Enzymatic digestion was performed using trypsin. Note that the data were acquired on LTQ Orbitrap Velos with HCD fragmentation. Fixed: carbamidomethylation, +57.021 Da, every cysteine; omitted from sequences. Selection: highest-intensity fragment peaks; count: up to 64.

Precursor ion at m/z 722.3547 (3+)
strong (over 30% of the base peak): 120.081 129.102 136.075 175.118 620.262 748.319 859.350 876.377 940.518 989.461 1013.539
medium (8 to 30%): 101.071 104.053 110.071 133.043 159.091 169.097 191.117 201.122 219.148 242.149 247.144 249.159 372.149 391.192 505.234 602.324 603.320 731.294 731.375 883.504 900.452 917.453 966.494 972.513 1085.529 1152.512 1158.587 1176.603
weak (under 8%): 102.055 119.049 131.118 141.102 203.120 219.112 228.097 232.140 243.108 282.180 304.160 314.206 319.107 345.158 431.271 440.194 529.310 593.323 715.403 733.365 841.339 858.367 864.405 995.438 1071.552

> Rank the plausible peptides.
KTLWNQELYIQQDNSER
P(correct): 99%
Could also be: none

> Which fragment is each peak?
101.07 (immonium Q); 102.06 (immonium E); 136.08 (immonium Y); 159.09 (immonium W); 175.12 (y1); 242.15 (int. IQ); 243.11 (int. NQ); 304.16 (y2); 372.15 (int. NQE); 391.19 (y3); 505.23 (y4); 529.31 (b4); 620.26 (y5); 731.29 (y6-NH3); 748.32 (y6); 858.37 (y7-H2O); 859.35 (y7-NH3); 876.38 (y7); 900.45 (b7); 989.46 (y8); 1013.54 (b8); 1158.59 (b9-H2O); 1176.60 (b9)
Another precursor seems to contribute: FACNGTVIEHPEYGEVIQLQGDQRK/4 at m/z 722.85, with 219.11 (b2); 431.27 (y3); 603.32 (y5); 731.38 (y6); 972.51 (y8)